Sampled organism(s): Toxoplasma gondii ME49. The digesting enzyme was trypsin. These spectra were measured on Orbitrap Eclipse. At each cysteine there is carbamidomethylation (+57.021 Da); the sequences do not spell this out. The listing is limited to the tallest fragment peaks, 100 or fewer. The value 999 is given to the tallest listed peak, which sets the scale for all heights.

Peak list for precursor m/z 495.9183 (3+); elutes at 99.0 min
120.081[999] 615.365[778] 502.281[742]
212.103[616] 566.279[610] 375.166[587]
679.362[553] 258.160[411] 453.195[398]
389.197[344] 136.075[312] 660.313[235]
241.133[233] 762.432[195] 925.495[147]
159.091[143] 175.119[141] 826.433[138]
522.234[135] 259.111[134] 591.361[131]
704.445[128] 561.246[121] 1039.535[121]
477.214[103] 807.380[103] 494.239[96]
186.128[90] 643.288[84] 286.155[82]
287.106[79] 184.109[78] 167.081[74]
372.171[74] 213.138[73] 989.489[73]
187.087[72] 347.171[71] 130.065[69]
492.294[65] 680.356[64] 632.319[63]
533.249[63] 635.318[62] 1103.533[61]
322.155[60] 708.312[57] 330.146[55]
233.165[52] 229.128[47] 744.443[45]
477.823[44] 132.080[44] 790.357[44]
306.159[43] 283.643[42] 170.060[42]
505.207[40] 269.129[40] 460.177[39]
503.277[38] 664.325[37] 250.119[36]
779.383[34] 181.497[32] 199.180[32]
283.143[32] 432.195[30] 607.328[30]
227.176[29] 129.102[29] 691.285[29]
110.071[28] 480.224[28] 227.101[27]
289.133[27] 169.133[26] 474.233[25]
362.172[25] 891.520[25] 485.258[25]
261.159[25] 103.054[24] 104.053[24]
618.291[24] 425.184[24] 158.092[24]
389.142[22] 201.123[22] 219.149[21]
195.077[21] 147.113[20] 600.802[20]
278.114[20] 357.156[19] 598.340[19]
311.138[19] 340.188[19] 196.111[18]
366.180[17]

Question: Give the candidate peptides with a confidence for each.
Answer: WVPNYFLLM(ox)MR [0.95]; alternatively WVPNYFLLMM(ox)R [0.05]
The fragments leave the site open.

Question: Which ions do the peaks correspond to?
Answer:
104.05 → imm. M
120.08 → imm. F
136.08 → imm. Y
158.09 → y1-NH3
159.09 → imm. W
175.12 → y1
227.10 → y3²⁺
258.16 → a2
283.64 → y4²⁺
286.16 → b2
289.13 → y2-NH3
306.16 → y2
340.19 → y5²⁺
375.17 → int PNY
389.20 → y3-CH4SO
425.18 → int NYF
453.20 → y3
474.23 → int VPNY
480.22 → b4-NH3
502.28 → y4-CH4SO
522.23 → int PNYF
566.28 → y4
600.80 → y9²⁺
615.37 → y5-CH4SO
632.32 → a5
635.32 → int PNYFL
643.29 → b5-NH3
660.31 → b5
679.36 → y5
762.43 → y6-CH4SO
779.38 → a6
790.36 → b6-NH3
807.38 → b6
826.43 → y6
925.50 → y7-CH4SO
989.49 → y7
1039.54 → y8-CH4SO
1103.53 → y8